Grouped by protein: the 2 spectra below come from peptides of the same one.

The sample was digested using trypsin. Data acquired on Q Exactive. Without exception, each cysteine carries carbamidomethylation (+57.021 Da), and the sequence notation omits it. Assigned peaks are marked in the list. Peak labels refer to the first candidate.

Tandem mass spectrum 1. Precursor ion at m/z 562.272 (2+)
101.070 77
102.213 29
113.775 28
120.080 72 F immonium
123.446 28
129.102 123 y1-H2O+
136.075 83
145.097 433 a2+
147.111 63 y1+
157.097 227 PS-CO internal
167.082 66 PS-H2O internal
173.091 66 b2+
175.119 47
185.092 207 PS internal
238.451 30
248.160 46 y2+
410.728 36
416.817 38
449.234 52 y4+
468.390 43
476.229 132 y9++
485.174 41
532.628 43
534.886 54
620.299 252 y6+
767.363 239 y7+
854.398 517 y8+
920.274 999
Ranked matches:
  TAPSFGNNSTK (confidence 99%)

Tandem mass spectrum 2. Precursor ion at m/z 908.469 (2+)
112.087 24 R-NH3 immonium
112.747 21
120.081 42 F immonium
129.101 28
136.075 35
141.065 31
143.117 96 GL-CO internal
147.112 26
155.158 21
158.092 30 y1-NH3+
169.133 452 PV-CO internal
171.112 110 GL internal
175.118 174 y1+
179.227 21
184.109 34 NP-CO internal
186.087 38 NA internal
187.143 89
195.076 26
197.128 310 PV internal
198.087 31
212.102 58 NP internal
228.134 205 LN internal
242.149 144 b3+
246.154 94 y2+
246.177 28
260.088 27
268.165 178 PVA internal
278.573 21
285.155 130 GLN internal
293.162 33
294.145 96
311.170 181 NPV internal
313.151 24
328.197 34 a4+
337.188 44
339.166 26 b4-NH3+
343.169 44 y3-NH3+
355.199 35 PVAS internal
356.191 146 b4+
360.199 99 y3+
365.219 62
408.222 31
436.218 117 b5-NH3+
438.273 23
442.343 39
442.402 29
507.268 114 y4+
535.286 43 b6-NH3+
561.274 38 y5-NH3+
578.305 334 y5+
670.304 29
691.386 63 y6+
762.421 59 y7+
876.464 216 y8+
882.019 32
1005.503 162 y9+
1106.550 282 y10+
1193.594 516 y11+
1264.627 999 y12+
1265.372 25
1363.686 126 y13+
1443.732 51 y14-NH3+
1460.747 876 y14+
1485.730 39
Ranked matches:
  AGLNPVASTENAIAFNAR (confidence 99%)

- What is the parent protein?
  Lipoprotein (HMPREF9195_01319, A0AA87NMA6, Treponema medium).

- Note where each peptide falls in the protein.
  TAPSFGNNSTK (319-329), AGLNPVASTENAIAFNAR (377-394).

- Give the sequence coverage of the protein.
  29 of 837 residues; coverage 3%.